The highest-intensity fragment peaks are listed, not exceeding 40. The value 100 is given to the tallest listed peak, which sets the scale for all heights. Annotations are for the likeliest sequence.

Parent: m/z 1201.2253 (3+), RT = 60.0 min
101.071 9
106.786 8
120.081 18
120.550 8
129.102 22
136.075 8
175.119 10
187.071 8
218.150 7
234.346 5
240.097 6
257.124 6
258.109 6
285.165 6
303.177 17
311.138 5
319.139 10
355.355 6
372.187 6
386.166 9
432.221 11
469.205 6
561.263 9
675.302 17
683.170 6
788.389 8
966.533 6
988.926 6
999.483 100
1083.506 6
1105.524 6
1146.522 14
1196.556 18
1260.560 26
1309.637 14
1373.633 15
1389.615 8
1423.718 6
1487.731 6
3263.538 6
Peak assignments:
y1+ +R: 175.12
y2+ +Q: 303.18
y3+ +E: 432.22
y4+ +E: 561.26
y5+ +N: 675.30
y6+ +L: 788.39
y8+ +PN: 999.48
y9+ +M[Oxidation]: 1146.52
y10+ +N: 1260.56
y11+ +L: 1373.63
b2+ +AD: 187.07
b3+ +A: 258.11
b4+ +Q: 386.17
y2-H2O+: 285.17
y10-CH4SO+: 1196.56
b3-H2O+: 240.10
internal QQ: 257.12
internal FY: 311.14
internal Q[Deamidated]NK: 372.19
internal SAFY: 469.21
Q immonium: 101.07
F immonium: 120.08
Y immonium: 136.08
Peptide: ADAQQ[Deamidated]NKFNKDQQSAFYEILNM[Oxidation]PNLNEEQR picked at isotope +1
How sure: 0.50
Could also be: ADAQQN[Deamidated]KFNKDQQ[Deamidated]SAFYEILNM[Oxidation]PNLNEEQR, 0.05; ADAQQNKFN[Deamidated]KDQQ[Deamidated]SAFYEILNM[Oxidation]PNLNEEQR, 0.05; ADAQQN[Deamidated]KFN[Deamidated]KDQQSAFYEILNM[Oxidation]PNLNEEQR, 0.05
Neutral mass: 3600.654 Da (M+1 peak)

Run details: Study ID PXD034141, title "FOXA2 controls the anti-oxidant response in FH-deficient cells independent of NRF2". Origin (species): Mus musculus. Sample details: strain: Fh1-/- clone 1 cell line; material: cells; genotype: Fh1 knockout; treatment: normal IgG pull-down; time: 48 hours culture; extract: RIME immunoprecipitation, on-bead tryptic digest. The digestion used trypsin. Note that the data were acquired on Q Exactive HF with HCD fragmentation.